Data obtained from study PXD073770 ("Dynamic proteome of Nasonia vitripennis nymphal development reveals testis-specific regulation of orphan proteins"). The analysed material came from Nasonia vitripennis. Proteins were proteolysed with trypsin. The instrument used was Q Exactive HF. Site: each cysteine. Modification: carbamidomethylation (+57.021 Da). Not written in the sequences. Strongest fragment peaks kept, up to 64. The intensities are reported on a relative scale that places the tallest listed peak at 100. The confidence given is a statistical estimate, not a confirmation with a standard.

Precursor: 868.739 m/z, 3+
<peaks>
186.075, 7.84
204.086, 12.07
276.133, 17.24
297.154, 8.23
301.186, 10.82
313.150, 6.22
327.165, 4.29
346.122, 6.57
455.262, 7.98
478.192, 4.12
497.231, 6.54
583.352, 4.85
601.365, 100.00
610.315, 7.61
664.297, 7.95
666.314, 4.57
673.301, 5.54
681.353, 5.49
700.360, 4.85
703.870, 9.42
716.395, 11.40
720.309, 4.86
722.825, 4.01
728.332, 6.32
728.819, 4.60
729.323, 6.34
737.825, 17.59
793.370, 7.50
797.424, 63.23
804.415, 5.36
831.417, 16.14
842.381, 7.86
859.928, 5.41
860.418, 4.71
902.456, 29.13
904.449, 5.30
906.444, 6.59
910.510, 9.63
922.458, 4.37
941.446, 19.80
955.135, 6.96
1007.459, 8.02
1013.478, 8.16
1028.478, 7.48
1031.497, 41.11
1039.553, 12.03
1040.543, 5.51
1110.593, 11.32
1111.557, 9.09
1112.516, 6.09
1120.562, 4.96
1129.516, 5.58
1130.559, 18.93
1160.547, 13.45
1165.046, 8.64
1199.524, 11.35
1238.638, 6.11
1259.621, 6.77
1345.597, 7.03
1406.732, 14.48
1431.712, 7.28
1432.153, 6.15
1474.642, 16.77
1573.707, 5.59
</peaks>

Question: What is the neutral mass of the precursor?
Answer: The neutral mass is 2603.195 Da, from (m/z − 1.00728) × 3.

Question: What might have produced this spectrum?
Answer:
  FQSDIHNVSTSEEVEADDPGTAKK - 99%

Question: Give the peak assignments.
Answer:
mz,ion
276.133,b2
301.186,y6(2+)
327.165,PGTA internal
346.122,SEE internal
455.262,PGTAK internal
478.192,b4
583.352,y6-H2O
601.365,y6
664.297,b12-H2O(2+)
673.301,b12(2+)
716.395,y7
728.332,b6
728.819,b13-H2O(2+)
729.323,b13-H2O(2+) M+1
737.825,b13(2+)
831.417,y8
842.381,b7
902.456,y9
941.446,b8
1007.459,y19(2+)
1013.478,y10-H2O
1028.478,b9
1031.497,y10
1129.516,b10
1130.559,y11
1165.046,y22(2+)
1199.524,b11-NH3
1259.621,y12
1345.597,b12
1474.642,b13
1573.707,b14

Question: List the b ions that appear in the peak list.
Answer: b2, b4, b6, b7, b8, b9, b10, b12, b13 and b14.